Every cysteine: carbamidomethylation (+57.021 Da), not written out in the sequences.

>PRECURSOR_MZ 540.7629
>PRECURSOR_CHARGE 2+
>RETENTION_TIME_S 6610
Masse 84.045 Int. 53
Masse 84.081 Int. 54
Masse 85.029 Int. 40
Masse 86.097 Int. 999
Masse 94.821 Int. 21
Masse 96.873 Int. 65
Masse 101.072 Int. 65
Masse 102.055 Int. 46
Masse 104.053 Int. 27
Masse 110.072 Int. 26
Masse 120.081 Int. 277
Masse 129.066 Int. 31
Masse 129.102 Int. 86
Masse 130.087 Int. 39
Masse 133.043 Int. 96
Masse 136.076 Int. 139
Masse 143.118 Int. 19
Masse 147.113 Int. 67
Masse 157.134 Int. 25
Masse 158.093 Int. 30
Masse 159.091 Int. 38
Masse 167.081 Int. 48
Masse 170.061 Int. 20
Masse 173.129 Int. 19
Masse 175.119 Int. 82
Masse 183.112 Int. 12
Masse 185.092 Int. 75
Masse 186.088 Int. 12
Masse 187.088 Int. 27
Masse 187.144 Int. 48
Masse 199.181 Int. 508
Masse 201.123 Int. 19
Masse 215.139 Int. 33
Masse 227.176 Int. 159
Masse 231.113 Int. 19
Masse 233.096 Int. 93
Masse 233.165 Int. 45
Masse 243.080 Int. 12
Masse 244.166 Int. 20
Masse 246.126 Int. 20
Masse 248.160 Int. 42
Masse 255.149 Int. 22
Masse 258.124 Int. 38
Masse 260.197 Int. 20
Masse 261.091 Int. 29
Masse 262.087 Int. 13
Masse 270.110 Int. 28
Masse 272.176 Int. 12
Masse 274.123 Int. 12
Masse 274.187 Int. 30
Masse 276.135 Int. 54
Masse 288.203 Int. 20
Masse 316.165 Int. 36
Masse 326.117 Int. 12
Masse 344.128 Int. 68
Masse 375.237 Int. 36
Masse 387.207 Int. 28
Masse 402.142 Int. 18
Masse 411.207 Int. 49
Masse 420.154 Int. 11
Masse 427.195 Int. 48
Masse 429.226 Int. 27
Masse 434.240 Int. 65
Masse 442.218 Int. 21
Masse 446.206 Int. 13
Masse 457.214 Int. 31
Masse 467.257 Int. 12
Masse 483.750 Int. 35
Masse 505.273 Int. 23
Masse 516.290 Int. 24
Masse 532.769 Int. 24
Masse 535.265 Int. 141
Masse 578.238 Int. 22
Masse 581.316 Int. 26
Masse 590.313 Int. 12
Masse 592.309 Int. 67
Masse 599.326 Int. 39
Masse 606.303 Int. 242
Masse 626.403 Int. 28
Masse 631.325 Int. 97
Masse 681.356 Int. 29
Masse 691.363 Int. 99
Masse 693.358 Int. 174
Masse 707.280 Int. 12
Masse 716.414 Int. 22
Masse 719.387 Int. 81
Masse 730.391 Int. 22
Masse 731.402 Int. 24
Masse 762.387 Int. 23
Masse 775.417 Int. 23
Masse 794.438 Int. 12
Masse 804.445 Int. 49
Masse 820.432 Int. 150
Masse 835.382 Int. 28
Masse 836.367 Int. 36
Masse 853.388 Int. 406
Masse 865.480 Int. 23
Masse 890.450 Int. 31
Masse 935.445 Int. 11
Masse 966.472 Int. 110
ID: EMTLACSIR (high, 99%)
Mods: only the fixed ones
Molecular formula: C43H77N13O15S2
Intensity explained: 35%
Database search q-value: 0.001
Measured neutral mass: 1079.511 Da
What each peak is:
86.097	imm. L/I
606.303	y5
820.432	y7
535.265	y4
133.043	imm. C(cam)
233.096	a2
175.119	y1
719.387	y6
344.128	b3-H2O
84.045	imm. E-H2O
102.055	a1
375.237	y3
457.214	b4-H2O
158.093	y1-NH3
261.091	b2
104.053	imm. M
288.203	y2
446.206	internal TLAC
243.080	b2-H2O
Probable second peptide in the scan: ILCTSAWTK, 2+, precursor 540.28. Ions: y1 147.113, b2 227.176, y2 248.160, b3 387.207, y3 434.240, y4 505.273, y5 592.309, y6 693.358, y7 853.388, y8 966.472

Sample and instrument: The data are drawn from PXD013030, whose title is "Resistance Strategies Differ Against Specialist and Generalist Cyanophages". Experimental condition: organism: Synechococcus; treatment: cyanophage infection. The digesting enzyme was trypsin. The instrument was Q Exactive, and the fragmentation method was HCD.